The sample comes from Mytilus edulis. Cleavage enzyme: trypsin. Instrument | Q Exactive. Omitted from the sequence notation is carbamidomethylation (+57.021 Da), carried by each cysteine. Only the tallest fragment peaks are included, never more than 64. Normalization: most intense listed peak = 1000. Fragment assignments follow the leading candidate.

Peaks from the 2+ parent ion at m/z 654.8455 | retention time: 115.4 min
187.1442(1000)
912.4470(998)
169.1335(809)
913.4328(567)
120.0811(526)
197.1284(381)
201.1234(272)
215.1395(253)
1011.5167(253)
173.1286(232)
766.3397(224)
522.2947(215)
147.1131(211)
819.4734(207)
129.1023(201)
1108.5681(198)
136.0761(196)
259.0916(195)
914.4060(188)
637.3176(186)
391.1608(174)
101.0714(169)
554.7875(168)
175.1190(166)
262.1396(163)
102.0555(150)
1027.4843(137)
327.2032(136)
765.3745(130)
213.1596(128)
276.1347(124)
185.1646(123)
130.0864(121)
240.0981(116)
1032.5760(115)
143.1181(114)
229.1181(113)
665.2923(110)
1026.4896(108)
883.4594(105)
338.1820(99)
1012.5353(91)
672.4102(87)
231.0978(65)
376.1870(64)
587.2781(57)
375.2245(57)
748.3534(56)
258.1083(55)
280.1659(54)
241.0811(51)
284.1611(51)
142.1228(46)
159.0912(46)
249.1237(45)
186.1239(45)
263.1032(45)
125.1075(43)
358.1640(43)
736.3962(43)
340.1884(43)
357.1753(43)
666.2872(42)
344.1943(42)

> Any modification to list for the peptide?
No modification to report.

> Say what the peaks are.
147.1131 = y1+; 262.1396 = y2+; 375.2245 = y3+; 522.2947 = y4+; 637.3176 = y5+; 765.3745 = y6+; 912.4470 = y7+; 1011.5167 = y8+; 1108.5681 = y9+; 554.7875 = y9++; 201.1234 = b2+; 129.1023 = y1-H2O+; 130.0864 = y1-NH3+; 748.3534 = y6-NH3+; 280.1659 = b3-H2O+; 173.1286 = a2+; 284.1611 = int. SPV; 344.1943 = int. PVF; 376.1870 = int. DFL; 391.1608 = int. FQD; 101.0714 = imm Q; 120.0811 = imm F

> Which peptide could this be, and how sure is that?
LSPVFQDFLDK
Match confidence: 0.99

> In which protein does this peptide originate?
non-specific serine/threonine protein kinase (MEDL_68198, A0A8S3VL10), residues 540 to 550.

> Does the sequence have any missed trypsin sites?
None were missed.

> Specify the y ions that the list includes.
y1, y2, y3, y4, y5, y6, y7, y8 and y9.